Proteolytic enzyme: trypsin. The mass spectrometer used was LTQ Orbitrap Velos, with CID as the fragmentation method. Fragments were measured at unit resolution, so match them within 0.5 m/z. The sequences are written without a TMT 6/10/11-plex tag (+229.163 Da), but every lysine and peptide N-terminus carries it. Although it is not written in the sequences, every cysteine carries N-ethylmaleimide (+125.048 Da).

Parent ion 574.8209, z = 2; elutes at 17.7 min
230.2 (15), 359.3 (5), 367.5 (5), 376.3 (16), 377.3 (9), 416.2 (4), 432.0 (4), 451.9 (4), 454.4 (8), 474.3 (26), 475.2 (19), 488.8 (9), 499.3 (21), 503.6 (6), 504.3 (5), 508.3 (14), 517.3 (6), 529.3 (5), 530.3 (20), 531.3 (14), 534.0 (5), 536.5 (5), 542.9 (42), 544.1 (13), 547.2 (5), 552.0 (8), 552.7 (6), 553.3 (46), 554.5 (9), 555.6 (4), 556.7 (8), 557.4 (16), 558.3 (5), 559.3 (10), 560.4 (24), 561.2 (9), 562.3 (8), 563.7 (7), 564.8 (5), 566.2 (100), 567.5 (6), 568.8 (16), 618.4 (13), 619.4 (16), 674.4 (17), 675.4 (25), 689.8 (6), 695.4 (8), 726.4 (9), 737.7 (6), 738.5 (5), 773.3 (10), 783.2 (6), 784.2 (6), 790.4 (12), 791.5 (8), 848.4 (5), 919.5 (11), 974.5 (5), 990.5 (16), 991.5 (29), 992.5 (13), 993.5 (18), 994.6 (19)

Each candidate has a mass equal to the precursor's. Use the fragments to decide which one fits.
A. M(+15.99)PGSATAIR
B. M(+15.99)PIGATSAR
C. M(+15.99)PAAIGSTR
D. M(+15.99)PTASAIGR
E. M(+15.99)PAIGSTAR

The peptide is M(+15.99)PGSATAIR (A). In terms of matched b and y ions, the counts are 10 for A, 5 for B, 4 for C, 6 for D and 4 for E.

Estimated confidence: 99%
Matched peaks: 359.3 y3; 618.4 y6; 675.4 y7; 377.3 b1; 474.3 b2; 790.4 b6; 974.5 b8; 531.3 b3 or y5; 566.2 precursor-H2O(2+)